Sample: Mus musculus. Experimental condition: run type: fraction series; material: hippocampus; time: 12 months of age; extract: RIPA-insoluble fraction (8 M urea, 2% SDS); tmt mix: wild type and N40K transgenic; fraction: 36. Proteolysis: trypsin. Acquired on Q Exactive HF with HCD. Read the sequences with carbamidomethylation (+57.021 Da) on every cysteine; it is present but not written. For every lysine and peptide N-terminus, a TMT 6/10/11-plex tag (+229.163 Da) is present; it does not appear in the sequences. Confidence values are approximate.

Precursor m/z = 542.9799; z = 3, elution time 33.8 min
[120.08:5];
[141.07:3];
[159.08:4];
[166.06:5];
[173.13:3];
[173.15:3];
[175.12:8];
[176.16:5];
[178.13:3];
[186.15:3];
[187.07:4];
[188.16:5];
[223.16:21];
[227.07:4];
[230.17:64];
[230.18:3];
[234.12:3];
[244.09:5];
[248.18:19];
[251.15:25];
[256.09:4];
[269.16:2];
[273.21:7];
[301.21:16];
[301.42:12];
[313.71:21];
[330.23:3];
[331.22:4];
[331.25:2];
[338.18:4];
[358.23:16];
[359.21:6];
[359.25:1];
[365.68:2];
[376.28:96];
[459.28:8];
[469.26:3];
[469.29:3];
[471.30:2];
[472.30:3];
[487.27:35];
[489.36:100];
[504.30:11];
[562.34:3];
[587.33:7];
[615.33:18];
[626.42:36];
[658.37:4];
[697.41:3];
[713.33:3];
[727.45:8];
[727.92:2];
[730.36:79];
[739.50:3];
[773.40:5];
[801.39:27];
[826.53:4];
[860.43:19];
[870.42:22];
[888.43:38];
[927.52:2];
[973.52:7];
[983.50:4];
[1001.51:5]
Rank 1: AGEQDASIHLK, confident
Modifications: only the fixed ones
Molecular formula: C65[13C]8H121N17[15N]2O22
Precursor mass error: +2.2 ppm
Organism: Mus musculus
Order not fixed by the main ion series: none
Identified fragments: y2 at 489.36 | y1 at 376.28 | b5 at 730.36 | intact tag at 230.17 | b7 at 888.43 | y3 at 626.42 | b3 at 487.27 | b6 at 801.39 | IH internal at 251.15 | b7-H2O at 870.42 | y3 2+ at 313.71 | IH-CO internal at 223.16 | a7 at 860.43 | b4 at 615.33 | b1 at 301.21 | b2 at 358.23 | a3 at 459.28 | a8 at 973.52 | a4 at 587.33 | a1 at 273.21 | QD internal at 244.09 | b8 at 1001.51 | a6 at 773.40 | GE internal at 187.07 | AS internal at 159.08 | SIH internal at 338.18 | y5 at 826.53 | b8-H2O at 983.50 | a2 at 330.23 | y4 at 739.50 | b3-H2O at 469.26 | b5-NH3 at 713.33 | AS-H2O internal at 141.07 | y1-NH3 at 359.25